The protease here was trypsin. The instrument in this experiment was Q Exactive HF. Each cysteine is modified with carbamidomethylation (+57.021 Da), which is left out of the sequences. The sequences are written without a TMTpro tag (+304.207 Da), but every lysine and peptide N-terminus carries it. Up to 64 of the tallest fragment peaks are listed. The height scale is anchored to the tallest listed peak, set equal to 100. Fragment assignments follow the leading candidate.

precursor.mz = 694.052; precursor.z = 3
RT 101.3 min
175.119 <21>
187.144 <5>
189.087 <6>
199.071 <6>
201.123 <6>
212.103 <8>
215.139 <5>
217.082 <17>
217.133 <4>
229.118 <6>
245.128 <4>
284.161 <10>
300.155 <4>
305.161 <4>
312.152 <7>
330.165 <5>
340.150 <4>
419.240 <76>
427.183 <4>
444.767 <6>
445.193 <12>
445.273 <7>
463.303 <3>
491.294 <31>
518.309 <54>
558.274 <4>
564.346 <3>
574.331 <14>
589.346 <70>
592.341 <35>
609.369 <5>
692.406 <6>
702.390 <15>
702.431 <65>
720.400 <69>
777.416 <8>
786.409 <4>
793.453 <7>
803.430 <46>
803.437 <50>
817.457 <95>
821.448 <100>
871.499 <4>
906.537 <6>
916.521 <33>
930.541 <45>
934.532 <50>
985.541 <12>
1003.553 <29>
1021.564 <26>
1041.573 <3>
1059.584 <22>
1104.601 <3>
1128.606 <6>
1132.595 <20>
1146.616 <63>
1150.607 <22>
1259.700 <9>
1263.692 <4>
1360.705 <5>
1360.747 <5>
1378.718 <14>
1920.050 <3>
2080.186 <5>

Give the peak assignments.
| m/z | ion |
|---|---|
| 175.12 | y1 |
| 187.14 | internal TL-CO |
| 189.09 | internal SE-CO |
| 199.07 | internal SE-H2O |
| 201.12 | internal LS |
| 215.14 | internal TL |
| 217.08 | internal SE |
| 217.13 | internal PF-CO |
| 229.12 | internal LD |
| 245.13 | internal PF |
| 300.16 | internal DLA |
| 305.16 | y2-NH3 |
| 330.17 | internal LSE |
| 419.24 | y3 |
| 445.19 | internal SELD |
| 463.30 | a1 |
| 491.29 | b1 |
| 518.31 | y4 |
| 564.35 | a2 |
| 574.33 | b2-H2O |
| 589.35 | y5 |
| 592.34 | b2 |
| 692.41 | a3 |
| 702.39 | b3-H2O |
| 702.43 | y6 |
| 720.40 | b3 |
| 793.45 | a4 |
| 803.44 | b4-H2O |
| 817.46 | y7 |
| 821.45 | b4 |
| 906.54 | a5 |
| 916.52 | b5-H2O |
| 930.54 | y8 |
| 934.53 | b5 |
| 1003.55 | b6-H2O |
| 1021.56 | b6 |
| 1041.57 | y9-H2O |
| 1059.58 | y9 |
| 1128.61 | y10-H2O |
| 1132.60 | b7-H2O |
| 1146.62 | y10 |
| 1150.61 | b7 |
| 1259.70 | y11 |
| 1263.69 | b8 |
| 1360.71 | b9-H2O |
| 1360.75 | y12 |
| 1378.72 | b9 |

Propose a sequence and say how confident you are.
WTQTLSELDLAVPFR [99%]

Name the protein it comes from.
Nuclear migration protein nudC (Nudc, Q63525), residues 175 to 189.

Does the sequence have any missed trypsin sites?
It has none.

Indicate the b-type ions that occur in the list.
b1, b2, b3, b4, b5, b6, b7, b8 and b9.